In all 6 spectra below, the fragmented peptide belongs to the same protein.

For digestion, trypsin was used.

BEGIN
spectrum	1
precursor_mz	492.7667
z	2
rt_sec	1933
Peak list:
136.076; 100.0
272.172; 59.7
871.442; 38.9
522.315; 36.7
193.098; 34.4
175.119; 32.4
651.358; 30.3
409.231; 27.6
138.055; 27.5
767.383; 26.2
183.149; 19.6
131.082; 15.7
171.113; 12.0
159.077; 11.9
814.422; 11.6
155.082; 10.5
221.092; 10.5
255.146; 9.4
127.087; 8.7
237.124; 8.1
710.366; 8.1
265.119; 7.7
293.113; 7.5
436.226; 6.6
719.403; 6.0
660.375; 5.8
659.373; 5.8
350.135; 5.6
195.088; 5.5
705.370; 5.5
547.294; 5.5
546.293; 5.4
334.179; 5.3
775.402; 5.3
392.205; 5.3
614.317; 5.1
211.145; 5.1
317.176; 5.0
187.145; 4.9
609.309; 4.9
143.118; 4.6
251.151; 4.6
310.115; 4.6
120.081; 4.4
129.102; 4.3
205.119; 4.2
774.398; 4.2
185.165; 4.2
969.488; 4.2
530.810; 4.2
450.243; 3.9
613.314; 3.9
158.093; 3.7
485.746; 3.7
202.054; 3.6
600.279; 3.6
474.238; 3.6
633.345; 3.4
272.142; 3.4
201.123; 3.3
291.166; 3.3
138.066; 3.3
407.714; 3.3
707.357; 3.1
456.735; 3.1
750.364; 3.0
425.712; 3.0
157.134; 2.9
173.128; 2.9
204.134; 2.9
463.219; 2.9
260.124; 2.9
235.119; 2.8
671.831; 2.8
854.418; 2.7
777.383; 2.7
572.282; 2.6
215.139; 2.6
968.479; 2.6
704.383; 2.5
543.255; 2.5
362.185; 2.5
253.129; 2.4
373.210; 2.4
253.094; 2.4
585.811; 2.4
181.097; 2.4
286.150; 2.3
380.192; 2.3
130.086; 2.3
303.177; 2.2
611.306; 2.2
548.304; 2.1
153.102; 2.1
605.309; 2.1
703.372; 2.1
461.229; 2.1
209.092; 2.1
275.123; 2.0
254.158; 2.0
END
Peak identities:
mz,ion
175.119,y1
272.172,y2
409.231,y3
522.315,y4
651.358,y5
814.422,y6
407.714,y6²⁺
871.442,y7
436.226,y7²⁺
171.113,b2
334.179,b3
463.219,b4
158.093,y1-NH3
255.146,y2-NH3
392.205,y3-NH3
633.345,y5-H2O
317.176,y5-H2O²⁺
854.418,y7-NH3
153.102,b2-H2O
143.118,a2
193.098,int(GY-CO)
221.092,int(GY)
235.119,int(HP)
251.151,int(LH)
265.119,int(YE-CO)
293.113,int(YE)
350.135,int(GYE)
362.185,int(ELH-H2O)
380.192,int(ELH)
543.255,int(YELH)
136.076,imm Y
Sequence: LGYELHPR
P(correct): 99%

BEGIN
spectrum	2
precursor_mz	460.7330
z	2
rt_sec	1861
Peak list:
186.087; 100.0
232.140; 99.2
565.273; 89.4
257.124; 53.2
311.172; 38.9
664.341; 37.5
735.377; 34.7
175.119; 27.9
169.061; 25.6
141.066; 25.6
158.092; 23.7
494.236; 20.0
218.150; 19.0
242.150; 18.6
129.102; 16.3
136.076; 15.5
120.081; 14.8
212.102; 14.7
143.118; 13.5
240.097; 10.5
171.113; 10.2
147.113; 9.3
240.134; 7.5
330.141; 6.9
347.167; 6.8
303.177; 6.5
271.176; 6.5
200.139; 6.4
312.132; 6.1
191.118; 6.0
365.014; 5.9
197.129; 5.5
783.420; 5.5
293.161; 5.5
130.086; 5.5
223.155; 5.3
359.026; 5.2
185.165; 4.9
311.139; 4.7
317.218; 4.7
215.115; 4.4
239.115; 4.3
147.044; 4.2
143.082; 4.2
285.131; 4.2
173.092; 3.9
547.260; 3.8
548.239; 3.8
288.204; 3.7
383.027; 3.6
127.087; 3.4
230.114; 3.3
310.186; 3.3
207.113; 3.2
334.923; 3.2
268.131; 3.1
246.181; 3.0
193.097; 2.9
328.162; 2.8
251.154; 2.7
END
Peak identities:
mz,ion
175.119,y1
232.140,y2
347.167,y3
494.236,y4
565.273,y5
664.341,y6
735.377,y7
186.087,b2
257.124,b3
215.115,y2-NH3
330.141,y3-NH3
547.260,y5-H2O
169.061,b2-NH3
239.115,b3-H2O
240.097,b3-NH3
158.092,a2
143.118,int(AV-CO)
171.113,int(AV)
242.150,int(AVA)
120.081,imm F
Sequence: ANAVAFDGR
P(correct): 99%

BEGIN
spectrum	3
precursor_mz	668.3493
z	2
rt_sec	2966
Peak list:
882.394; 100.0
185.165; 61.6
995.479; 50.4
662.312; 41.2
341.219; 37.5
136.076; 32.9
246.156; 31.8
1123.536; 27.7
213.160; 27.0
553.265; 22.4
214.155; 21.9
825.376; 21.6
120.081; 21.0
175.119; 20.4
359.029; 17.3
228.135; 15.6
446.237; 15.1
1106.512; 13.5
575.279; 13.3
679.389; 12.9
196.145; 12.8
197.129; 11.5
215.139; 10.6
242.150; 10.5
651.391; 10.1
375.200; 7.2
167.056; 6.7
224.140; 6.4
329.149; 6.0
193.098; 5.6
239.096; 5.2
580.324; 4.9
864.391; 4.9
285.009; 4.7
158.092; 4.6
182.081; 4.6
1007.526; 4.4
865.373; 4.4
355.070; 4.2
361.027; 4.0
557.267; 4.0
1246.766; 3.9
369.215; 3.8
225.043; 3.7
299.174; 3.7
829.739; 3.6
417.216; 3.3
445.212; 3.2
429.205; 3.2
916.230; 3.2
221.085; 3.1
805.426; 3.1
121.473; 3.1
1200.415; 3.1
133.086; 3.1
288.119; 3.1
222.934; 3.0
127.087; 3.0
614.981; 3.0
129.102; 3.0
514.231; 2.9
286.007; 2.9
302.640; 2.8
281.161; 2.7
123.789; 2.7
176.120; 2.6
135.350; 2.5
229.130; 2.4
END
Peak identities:
mz,ion
175.119,y1
246.156,y2
375.200,y3
446.237,y4
575.279,y5
662.312,y6
825.376,y7
882.394,y8
995.479,y9
1123.536,y10
213.160,b2
341.219,b3
158.092,y1-NH3
229.130,y2-NH3
429.205,y4-NH3
557.267,y5-H2O
864.391,y8-H2O
865.373,y8-NH3
1106.512,y10-NH3
553.265,y10-H2O²⁺
185.165,a2
214.155,int(QL-CO)
228.135,int(VQ)
242.150,int(QL)
288.119,int(SEA)
299.174,int(QLG)
136.076,imm Y
176.120,y1 isotope
Sequence: LVQLGYSEAEAR
P(correct): 99%

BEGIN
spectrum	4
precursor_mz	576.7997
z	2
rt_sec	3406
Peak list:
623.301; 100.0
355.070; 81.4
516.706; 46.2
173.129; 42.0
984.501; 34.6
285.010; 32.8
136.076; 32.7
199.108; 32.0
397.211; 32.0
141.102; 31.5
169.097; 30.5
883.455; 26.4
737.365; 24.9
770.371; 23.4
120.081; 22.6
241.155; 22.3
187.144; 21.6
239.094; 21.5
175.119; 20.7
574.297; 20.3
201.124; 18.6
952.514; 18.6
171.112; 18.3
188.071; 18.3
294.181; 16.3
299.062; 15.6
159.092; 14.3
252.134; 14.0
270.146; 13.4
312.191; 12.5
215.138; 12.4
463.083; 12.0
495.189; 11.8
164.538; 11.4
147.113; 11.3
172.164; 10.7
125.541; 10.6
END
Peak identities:
mz,ion
147.113,y1
397.211,y3
623.301,y5
770.371,y6
883.455,y7
984.501,y8
169.097,b2
270.146,b3
252.134,b3-H2O
141.102,a2
294.181,int(PTL-H2O)
312.191,int(PTL)
120.081,imm F
136.076,imm Y
Sequence: APTLFPESYK
P(correct): 99%

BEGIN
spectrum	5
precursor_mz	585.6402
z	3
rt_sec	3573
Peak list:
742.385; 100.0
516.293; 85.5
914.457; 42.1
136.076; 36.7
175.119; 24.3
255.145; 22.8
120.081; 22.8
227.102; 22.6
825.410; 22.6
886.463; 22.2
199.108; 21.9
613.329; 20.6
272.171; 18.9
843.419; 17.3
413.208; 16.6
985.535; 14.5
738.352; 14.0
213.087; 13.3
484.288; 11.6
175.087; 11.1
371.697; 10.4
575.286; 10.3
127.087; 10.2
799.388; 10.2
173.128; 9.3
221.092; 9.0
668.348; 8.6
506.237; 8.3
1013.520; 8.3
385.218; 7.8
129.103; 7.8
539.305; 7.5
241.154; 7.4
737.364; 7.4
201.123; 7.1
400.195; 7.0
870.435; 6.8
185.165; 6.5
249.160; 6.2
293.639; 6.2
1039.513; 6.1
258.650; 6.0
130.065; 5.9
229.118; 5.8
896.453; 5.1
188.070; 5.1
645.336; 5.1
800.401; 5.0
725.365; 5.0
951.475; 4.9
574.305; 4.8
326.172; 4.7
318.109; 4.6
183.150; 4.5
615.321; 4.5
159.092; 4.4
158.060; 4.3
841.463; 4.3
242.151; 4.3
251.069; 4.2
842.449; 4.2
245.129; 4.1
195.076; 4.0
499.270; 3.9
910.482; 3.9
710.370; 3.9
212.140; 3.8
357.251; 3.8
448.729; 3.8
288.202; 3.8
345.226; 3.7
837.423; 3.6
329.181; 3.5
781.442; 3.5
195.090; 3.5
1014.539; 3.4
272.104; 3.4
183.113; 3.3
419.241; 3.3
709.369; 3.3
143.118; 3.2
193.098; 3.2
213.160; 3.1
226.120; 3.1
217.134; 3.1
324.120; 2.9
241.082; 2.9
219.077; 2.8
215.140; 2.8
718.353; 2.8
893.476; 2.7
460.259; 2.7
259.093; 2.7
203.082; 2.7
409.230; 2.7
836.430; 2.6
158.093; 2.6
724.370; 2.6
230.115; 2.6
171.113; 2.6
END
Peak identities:
mz,ion
175.119,y1
272.171,y2
419.241,y3
516.293,y4
258.650,y4²⁺
645.336,y5
841.463,y7
385.218,b3
484.288,b4
613.329,b5
843.419,b7
914.457,b8
1013.520,b9
158.093,y1-NH3
255.145,y2-NH3
499.270,y4-NH3
725.365,y6-NH3
127.087,b2-NH3²⁺
724.370,b6-H2O
825.410,b7-H2O
413.208,b7-H2O²⁺
896.453,b8-H2O
448.729,b8-H2O²⁺
886.463,a8
985.535,a9
143.118,int(AV-CO)
171.113,int(AV)
199.108,int(PE-CO)
201.123,int(LD-CO)
217.134,int(PF-CO)
227.102,int(PE)
229.118,int(LD)
241.082,int(EE-H2O)
245.129,int(PF)
259.093,int(EE)
326.172,int(VPE)
120.081,imm F
Sequence: RLDVEETAVPEPFPR
P(correct): 99%

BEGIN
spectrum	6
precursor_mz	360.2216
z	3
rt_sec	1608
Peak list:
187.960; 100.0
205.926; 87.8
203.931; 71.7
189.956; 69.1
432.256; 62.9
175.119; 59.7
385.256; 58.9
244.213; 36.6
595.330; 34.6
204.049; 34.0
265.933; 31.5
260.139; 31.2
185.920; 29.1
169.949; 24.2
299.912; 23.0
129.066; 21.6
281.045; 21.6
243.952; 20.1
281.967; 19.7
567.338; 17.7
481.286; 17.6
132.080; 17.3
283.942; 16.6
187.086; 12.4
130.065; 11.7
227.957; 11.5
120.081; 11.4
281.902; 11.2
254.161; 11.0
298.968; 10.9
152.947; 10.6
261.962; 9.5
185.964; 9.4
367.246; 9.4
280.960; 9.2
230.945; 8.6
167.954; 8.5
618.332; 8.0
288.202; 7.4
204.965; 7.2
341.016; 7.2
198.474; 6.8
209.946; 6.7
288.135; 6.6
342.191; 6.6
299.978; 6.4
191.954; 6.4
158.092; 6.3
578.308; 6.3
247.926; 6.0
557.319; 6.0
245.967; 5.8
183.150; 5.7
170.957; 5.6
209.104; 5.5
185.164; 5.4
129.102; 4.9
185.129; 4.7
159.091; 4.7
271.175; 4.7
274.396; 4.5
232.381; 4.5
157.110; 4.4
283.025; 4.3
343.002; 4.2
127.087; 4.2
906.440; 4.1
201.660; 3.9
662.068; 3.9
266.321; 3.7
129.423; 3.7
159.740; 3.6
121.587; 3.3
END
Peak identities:
mz,ion
175.119,y1
288.202,y2
385.256,y3
254.161,b2
367.246,b3
481.286,b4
595.330,b5
157.110,y1-H2O
158.092,y1-NH3
271.175,y2-NH3
578.308,b5-NH3
567.338,a5
Sequence: RPINNVPLR
P(correct): 99%

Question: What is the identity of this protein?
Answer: ubiquitinyl hydrolase 1 (PTSG_09392, F2UMH7, Salpingoeca rosetta).